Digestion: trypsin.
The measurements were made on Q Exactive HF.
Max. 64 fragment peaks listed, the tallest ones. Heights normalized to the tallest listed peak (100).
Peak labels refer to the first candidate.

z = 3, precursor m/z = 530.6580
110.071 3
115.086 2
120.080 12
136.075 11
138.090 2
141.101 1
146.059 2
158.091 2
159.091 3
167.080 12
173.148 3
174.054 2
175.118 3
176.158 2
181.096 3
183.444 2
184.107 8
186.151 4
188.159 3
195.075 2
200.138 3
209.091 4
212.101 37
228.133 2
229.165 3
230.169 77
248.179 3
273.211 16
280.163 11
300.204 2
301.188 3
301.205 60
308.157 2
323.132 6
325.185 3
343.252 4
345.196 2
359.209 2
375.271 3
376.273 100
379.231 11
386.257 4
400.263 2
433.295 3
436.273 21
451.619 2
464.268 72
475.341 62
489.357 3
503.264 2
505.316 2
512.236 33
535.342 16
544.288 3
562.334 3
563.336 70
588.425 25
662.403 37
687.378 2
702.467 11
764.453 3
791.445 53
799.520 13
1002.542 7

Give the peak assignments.
376.273 y1 +K[+229.1629]
475.341 y2 +V
588.425 y3 +L
702.467 y4 +N
799.520 y5 +P
400.263 y5(2+)
301.205 b1 +[+229.1629]-A
464.268 b2 +Y
563.336 b3 +V
662.403 b4 +V
791.445 b5 +E
1002.542 b7 +PN
505.316 y7-18(2+)
273.211 a1
436.273 a2
535.342 a3
184.107 PN-28 internal
200.138 NL-28 internal
212.101 PN internal
228.133 NL internal
325.185 PNL internal
136.075 Imm-Y
230.169 whole tag

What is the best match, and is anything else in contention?
1) [+229.1629]-AYVVEPNLVK[+229.1629], 0.99

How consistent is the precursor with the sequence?
Taking 530.6604 as the calculated m/z, the error equals -4.6 ppm.